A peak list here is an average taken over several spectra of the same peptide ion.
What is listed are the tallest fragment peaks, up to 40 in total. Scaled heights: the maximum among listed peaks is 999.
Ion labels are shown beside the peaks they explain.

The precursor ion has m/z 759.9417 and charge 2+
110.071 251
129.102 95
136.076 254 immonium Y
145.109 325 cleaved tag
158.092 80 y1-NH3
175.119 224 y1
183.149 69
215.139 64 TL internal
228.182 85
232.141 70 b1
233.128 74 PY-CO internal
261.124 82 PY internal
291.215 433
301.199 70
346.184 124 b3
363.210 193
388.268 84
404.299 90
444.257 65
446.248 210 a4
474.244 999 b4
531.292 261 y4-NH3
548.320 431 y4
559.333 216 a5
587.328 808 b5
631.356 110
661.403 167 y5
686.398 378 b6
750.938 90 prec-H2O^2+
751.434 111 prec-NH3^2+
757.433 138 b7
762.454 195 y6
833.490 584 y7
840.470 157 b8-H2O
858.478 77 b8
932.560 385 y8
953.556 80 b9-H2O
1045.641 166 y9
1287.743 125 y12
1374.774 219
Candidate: (itraq4)-SGGQLVATLPYIR (very high, 99%)
PTMs: an iTRAQ 4-plex tag on the N-terminus
Formula: C66[13C]3H115N18[15N]O19
Monoisotopic mass: 1517.8688 Da
Cleavages seen: 9 of 12

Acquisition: Organism(s): Plasmodium falciparum. MS/MS fragmentation: HCD.